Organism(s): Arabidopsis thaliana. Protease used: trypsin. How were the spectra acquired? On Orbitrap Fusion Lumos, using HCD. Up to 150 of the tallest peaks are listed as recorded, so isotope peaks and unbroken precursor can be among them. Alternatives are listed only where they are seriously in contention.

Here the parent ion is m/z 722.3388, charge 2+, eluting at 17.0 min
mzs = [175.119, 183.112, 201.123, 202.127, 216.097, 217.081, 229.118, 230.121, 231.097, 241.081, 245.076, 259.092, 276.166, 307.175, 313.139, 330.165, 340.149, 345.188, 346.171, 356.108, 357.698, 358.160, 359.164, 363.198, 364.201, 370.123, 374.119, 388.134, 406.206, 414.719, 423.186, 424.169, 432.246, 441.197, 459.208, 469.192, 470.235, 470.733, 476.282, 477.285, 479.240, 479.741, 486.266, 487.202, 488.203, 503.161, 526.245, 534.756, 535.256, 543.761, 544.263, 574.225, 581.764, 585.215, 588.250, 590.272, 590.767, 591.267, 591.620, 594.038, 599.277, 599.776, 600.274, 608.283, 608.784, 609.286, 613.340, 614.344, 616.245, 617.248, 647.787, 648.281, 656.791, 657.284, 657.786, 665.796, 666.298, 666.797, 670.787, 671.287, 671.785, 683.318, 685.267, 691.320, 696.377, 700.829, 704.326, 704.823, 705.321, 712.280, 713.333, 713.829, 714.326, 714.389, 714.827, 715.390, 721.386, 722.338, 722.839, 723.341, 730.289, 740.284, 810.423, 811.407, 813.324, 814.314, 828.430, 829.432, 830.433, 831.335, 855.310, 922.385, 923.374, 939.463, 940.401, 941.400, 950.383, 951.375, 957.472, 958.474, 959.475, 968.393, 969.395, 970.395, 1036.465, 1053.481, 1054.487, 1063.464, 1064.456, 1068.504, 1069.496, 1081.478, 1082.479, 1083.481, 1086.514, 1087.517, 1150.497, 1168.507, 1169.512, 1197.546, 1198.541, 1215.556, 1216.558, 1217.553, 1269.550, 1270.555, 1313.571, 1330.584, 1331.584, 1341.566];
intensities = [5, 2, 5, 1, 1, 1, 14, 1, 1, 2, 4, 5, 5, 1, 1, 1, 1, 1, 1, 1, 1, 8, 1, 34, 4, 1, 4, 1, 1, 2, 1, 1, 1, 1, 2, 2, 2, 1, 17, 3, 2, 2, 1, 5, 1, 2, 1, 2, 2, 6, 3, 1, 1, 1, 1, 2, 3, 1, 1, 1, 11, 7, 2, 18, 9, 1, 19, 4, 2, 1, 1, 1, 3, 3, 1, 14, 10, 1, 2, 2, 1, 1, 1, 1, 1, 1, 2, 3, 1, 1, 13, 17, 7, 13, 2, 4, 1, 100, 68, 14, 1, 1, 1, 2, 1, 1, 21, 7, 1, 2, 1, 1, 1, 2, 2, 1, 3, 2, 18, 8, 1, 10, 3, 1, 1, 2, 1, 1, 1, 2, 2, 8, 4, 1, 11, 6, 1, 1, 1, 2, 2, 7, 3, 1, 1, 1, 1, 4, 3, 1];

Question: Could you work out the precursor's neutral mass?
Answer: The m/z less the proton mass (1.00728), all multiplied by 2, is 1442.663 Da.

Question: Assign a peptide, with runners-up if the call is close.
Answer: LDEEENTHISTR
Confidence in the match: confident
Runners-up: none in contention

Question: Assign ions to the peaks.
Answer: prec(2+) (722.338), prec(2+) iso1 (722.839), y3 (363.198), y7 (828.430), y5 (613.340), y8 (957.472), y10(2+) (608.283), prec-NH3(2+) (713.829), y4 (476.282), prec(2+) iso2 (723.341), y11(2+) (665.796), b2 (229.118), y6 (714.389), prec-H2O(2+) (713.333), y10-H2O(2+) (599.277), y9 (1086.514), y11(2+) iso1 (666.298), b8 (968.393), y10(2+) iso1 (608.784), y8 iso1 (958.474), b9 (1081.478), b3 (358.160), prec-NH3(2+) iso1 (714.326), y7 iso1 (829.432), y10-H2O(2+) iso1 (599.776), y10 (1215.556), y9(2+) (543.761), y9 iso1 (1087.517), a2 (201.123), b4 (487.202), y1 (175.119), int. EE (259.092), y2 (276.166), int. DE (245.076), y5 iso1 (614.344), b9 iso1 (1082.479), y11 (1330.584), int. DEE (374.119), y6 iso1 (715.390), y3 iso1 (364.201), b8 iso1 (969.395), b8-H2O (950.383), y9(2+) iso1 (544.263), y11-NH3(2+) (657.284), y10 iso1 (1216.558), y11-H2O(2+) (656.791), y4 iso1 (477.285), y11 iso1 (1331.584), a8 (940.401), b7 (831.335), b5 (616.245), b8-NH3 (951.375), y8-H2O (939.463), y8(2+) (479.240), y9-H2O(2+) (534.756), int. DEEE (503.161), prec-NH3(2+) iso2 (714.827), y10-NH3 (1198.541), y10-H2O (1197.546), int. EE-H2O (241.081), y9-NH3 (1069.496), a4 (459.208), y9-H2O (1068.504), y7(2+) (414.719), y9-H2O(2+) iso1 (535.256), y7-NH3 (811.407), a9 (1053.481), b4-H2O (469.192), y10-H2O(2+) iso2 (600.274), y8-H2O(2+) (470.235), y8(2+) iso1 (479.741), y11-NH3(2+) iso1 (657.786), int. EEE-H2O (370.123), b7-H2O (813.324), b6 (730.289), b9-NH3 (1064.456), y10(2+) iso2 (609.286), b10 (1168.507), y11(2+) iso2 (666.797), int. EEE (388.134), a8 iso1 (941.400), y6-H2O (696.377), a3 (330.165), b10 iso1 (1169.512), a9 iso1 (1054.487), b9-H2O (1063.464), b3-H2O (340.149), b7-NH3 (814.314), y8-H2O(2+) iso1 (470.733), b2 iso1 (230.121), int. NT (216.097), b3 iso1 (359.164), int. DE-CO (217.081), a5 (588.250), b8 iso2 (970.395), int. EE-CO (231.097), y8 iso2 (959.475), y7-H2O (810.423), b11 (1269.550), b4 iso1 (488.203), b10-H2O (1150.497), int. DEE-H2O (356.108), y3-H2O (345.188), b11 iso1 (1270.555), b6-H2O (712.280), y7-NH3(2+) (406.206), y10 iso2 (1217.553), y7 iso2 (830.433), a2 iso1 (202.127), y3-NH3 (346.171), b5 iso1 (617.248), y6(2+) (357.698), b9 iso2 (1083.481)